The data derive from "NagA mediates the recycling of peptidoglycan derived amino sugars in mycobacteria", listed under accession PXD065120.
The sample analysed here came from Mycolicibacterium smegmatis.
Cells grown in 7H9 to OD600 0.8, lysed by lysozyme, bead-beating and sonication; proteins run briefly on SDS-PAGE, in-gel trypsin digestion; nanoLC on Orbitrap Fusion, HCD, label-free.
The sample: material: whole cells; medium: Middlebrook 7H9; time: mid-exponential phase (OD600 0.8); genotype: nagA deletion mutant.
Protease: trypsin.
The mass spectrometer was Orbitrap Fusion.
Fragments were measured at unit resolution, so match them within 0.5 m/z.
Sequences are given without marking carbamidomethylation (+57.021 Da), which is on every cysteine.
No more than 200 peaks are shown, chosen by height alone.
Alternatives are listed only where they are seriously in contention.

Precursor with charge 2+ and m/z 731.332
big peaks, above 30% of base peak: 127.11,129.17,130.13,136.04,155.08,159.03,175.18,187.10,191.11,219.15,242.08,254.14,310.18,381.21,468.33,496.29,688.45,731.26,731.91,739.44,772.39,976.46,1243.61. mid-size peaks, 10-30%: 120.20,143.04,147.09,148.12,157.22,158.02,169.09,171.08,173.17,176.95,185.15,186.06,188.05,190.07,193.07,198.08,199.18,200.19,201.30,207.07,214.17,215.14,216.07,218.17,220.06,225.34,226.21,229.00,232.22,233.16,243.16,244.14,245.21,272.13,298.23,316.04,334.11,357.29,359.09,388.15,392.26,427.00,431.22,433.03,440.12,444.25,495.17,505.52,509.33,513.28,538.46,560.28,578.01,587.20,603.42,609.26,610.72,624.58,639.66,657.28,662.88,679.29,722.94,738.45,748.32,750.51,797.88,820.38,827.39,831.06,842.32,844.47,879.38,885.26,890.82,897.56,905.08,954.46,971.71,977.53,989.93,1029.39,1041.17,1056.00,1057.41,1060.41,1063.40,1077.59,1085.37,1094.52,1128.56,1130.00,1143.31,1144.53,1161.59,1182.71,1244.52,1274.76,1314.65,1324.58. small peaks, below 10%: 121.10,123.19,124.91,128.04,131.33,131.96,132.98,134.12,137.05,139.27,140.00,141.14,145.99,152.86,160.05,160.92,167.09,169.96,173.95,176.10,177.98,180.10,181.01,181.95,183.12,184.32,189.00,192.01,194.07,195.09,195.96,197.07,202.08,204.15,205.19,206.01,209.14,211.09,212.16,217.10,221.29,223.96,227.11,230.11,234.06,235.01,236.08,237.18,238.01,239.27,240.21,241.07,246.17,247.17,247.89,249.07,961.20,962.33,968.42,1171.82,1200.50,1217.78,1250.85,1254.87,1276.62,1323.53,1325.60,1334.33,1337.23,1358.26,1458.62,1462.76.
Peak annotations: 147.09 is y1 +K, 310.18 is y2 +Y, 381.21 is y3 +A, 496.29 is y4 +D, 609.26 is y5 +L, 772.39 is y6 +Y, 1128.56 is y10, 1243.61 is y11 +D, 1314.65 is y12 +A, 219.15 is b2 +M[Oxidation]A, 334.11 is b3 +D, 129.17 is y1-H2O, 316.04 is b3-H2O, 444.25 is b5-H2O, 1063.40 is b10-H2O, 191.11 is a2, 136.04 is immonium Y, 1244.52 is y11+i
Top hit: M[Oxidation]ADAGDIYLDAYK
Posterior probability: 99%
Modifications: oxidation on M1; Calculated mass: 1460.6493 Da; Matched intensity: 22%; Cleavages seen: 9 of 12; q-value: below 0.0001; Protein: Methionine--tRNA ligase (metG, I7FSA8); Protein positions: 111-123; Order taken from the database: A4-I7